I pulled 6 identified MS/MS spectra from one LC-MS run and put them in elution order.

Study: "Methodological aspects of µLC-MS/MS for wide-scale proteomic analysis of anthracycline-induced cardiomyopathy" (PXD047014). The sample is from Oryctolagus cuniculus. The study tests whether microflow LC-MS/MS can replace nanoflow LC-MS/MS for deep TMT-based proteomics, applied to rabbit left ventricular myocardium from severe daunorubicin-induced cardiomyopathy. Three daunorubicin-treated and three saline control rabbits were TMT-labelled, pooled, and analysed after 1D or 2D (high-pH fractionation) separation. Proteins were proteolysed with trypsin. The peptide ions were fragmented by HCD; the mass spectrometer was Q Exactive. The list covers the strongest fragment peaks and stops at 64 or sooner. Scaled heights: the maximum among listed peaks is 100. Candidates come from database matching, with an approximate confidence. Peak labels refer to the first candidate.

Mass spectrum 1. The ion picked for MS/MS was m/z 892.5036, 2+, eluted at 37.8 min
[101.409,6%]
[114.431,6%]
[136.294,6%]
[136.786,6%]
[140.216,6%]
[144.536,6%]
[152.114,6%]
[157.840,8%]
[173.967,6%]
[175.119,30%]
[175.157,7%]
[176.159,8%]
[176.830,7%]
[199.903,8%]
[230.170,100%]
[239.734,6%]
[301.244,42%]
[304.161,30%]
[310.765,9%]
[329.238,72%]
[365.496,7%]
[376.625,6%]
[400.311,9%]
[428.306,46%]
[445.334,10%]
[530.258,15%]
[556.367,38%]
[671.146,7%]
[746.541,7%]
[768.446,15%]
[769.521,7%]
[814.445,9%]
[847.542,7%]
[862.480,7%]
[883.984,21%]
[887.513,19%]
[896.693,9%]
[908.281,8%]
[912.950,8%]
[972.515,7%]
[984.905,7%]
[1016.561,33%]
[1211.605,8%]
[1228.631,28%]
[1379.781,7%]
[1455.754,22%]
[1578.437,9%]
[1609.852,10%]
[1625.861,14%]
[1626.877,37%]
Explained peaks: 175.119: y1, 304.161: y2, 530.258: y4, 887.513: y5, 1016.561: y6, 1228.631: y8, 1455.754: y10, 329.238: b1, 428.306: b2, 556.367: b3, 768.446: b5, 1211.605: y8-NH3, 301.244: a1, 400.311: a2, 883.984: precursor-NH3^2, 230.170: intact tag
Hits:
1. (tmt)-VVQPDEK(tmt)PEER | very strong
Modified residues: a TMT 6/10/11-plex tag on the N-terminus and a TMT 6/10/11-plex tag on K7 | Backbone bonds with an ion: 8 of 10 | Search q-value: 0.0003 | Stretches of unproven order: P4-D5, P8-E9

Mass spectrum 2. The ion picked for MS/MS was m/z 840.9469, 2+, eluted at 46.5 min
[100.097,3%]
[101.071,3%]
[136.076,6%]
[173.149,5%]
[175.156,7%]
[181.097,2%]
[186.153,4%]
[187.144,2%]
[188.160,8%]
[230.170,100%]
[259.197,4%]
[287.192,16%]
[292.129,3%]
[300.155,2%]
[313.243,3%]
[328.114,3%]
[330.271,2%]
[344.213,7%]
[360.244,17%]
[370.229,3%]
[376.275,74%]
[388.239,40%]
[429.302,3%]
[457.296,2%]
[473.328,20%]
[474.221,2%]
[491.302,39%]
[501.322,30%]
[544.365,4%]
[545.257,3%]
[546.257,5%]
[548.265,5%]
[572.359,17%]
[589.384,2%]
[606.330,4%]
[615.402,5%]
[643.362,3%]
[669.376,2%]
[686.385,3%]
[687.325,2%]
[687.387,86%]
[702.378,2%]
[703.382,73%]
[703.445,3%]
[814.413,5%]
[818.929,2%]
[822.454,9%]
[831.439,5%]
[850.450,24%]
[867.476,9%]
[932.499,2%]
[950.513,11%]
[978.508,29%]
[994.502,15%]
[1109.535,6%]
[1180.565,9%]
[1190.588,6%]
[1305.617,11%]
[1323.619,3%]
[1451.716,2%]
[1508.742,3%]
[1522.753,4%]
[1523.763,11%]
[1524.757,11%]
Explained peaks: 376.275: y1, 491.302: y2, 606.330: y3, 703.382: y4, 831.439: y5, 994.502: y6, 1109.535: y7, 1180.565: y8, 287.192: b1, 388.239: b2, 501.322: b3, 572.359: b4, 687.387: b5, 850.450: b6, 978.508: b7, 1190.588: b9, 1305.617: b10, 814.413: y5-NH3, 370.229: b2-H2O, 669.376: b5-H2O, 259.197: a1, 360.244: a2, 473.328: a3, 544.365: a4, 822.454: a6, 950.513: a7, 292.129: int YQ, 300.155: int IAD, 328.114: int PDD, 101.071: imm. Q, 136.076: imm. Y, 230.170: intact tag
Hits:
1. (tmt)-GTIADYQPDDK(tmt) | very strong
Modified residues: a TMT 6/10/11-plex tag on the N-terminus and a TMT 6/10/11-plex tag on K11 | Backbone bonds with an ion: 10 of 10 | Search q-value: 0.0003 | Stretches of unproven order: none

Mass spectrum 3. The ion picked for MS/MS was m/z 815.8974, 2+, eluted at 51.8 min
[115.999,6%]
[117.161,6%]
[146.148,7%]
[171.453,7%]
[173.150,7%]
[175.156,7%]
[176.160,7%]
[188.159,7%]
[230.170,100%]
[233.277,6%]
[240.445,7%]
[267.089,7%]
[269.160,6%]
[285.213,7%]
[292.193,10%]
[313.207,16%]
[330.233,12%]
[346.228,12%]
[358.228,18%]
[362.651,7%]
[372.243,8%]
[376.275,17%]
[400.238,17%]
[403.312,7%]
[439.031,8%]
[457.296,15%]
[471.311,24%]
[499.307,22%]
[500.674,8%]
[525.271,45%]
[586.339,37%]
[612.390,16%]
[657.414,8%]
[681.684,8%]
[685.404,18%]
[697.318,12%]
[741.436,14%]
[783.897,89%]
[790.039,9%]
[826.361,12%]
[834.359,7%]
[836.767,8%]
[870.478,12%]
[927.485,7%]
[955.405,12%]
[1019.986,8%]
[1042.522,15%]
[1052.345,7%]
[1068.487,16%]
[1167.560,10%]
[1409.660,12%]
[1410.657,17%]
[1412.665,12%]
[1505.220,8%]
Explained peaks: 376.275: y1, 525.271: y2, 697.318: y4, 826.361: y5, 955.405: y6, 1068.487: y7, 1167.560: y8, 400.238: b2-CH4SO, 499.307: b3-CH4SO, 612.390: b4-CH4SO, 741.436: b5-CH4SO, 870.478: b6-CH4SO, 1042.522: b8-CH4SO, 783.897: precursor-CH4SO^2, 230.170: intact tag
Hits:
1. (tmt)-M(ox)SVIEEGDC(mmts)K(tmt) | very strong
Modified residues: a TMT 6/10/11-plex tag on the N-terminus, oxidation on M1, methylthio (MMTS) blocking on C9 and a TMT 6/10/11-plex tag on K10 | Backbone bonds with an ion: 7 of 9 | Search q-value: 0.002 | Stretches of unproven order: M1-S2, G7-D8

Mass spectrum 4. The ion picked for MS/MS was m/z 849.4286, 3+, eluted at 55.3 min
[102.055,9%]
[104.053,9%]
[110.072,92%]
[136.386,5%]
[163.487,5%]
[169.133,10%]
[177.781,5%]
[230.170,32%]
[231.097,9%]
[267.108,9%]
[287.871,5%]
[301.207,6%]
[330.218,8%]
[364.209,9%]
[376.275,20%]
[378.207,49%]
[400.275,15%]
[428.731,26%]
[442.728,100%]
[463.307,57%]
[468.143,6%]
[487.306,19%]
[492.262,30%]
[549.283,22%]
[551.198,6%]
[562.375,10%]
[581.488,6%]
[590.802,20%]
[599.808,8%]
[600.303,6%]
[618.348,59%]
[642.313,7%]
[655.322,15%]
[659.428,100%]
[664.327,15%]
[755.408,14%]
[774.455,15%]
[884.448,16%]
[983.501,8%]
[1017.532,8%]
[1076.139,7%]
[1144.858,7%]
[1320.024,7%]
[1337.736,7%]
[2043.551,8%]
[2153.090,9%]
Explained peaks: 376.275: y1, 463.307: y2, 562.375: y3, 659.428: y4, 330.218: y4^2, 774.455: y5, 1017.532: y7, 301.207: b1, 400.275: b2, 487.306: b3, 618.348: b4, 755.408: b5, 378.207: b5^2, 884.448: b6, 442.728: b6^2, 492.262: b7^2, 549.283: b8^2, 599.808: b9^2, 664.327: b10^2, 590.802: b9-H2O^2, 655.322: b10-H2O^2, 231.097: int TE, 267.108: int HE, 102.055: imm. E, 104.053: imm. M, 110.072: imm. H, 230.170: intact tag
Hits:
1. (tmt)-AVSMHEVNTEMAENDPVSK(tmt) | very strong
Modified residues: a TMT 6/10/11-plex tag on the N-terminus and a TMT 6/10/11-plex tag on K19 | Backbone bonds with an ion: 16 of 18 | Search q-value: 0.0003 | Stretches of unproven order: M11-A12, E13-N14

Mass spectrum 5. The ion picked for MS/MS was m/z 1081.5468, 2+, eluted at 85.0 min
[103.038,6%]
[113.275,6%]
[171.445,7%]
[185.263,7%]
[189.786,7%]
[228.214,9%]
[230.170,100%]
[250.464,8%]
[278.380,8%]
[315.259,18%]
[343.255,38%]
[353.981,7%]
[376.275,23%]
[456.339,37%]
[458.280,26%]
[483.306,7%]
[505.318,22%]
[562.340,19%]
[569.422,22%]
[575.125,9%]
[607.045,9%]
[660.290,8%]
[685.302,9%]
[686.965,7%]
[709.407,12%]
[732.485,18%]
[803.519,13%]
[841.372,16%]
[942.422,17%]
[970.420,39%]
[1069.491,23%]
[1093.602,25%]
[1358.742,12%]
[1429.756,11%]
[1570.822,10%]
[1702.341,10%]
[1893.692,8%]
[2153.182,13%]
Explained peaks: 376.275: y1, 505.318: y2, 562.340: y3, 709.407: y4, 1093.602: y8, 343.255: b1, 458.280: b2, 841.372: b5, 970.420: b6, 1069.491: b7, 315.259: a1, 942.422: a6, 230.170: intact tag
Hits:
1. (tmt)-IDC(mmts)FSEVPTSVFGEK(tmt) | very strong
Modified residues: a TMT 6/10/11-plex tag on the N-terminus, methylthio (MMTS) blocking on C3 and a TMT 6/10/11-plex tag on K15 | Backbone bonds with an ion: 9 of 14 | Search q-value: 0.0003 | Stretches of unproven order: C3-S5, P8-V11

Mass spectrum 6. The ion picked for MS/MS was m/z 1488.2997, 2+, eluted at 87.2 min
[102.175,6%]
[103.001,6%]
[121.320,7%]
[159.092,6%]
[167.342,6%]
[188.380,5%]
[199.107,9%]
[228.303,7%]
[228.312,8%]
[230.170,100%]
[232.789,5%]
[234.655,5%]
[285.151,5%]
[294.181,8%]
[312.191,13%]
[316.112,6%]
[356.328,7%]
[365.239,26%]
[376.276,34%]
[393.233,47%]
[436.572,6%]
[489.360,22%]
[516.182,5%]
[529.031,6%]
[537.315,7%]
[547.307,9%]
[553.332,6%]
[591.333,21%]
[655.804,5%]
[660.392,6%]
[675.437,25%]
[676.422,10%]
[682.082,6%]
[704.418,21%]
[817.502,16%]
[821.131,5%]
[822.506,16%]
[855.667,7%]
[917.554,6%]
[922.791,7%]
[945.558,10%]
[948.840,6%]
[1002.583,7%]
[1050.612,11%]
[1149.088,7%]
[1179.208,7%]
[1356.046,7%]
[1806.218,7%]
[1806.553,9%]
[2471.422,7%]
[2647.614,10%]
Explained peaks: 376.276: y1, 489.360: y2, 675.437: y3, 822.506: y4, 1050.612: y6, 393.233: b1, 591.333: b3, 704.418: b4, 817.502: b5, 945.558: b6, 1002.583: b7, 365.239: a1, 676.422: a4, 199.107: int PT, 294.181: int PTL-H2O, 312.191: int PTL, 553.332: int PTLIQ, 159.092: imm. W, 230.170: intact tag
Hits:
1. (tmt)-YPTLIQGASEYGITSDDIFWLK(tmt) | very strong
Modified residues: a TMT 6/10/11-plex tag on the N-terminus and a TMT 6/10/11-plex tag on K22 | Backbone bonds with an ion: 11 of 21 | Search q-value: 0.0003 | Stretches of unproven order: P2-T3, A8-D16, D17-I18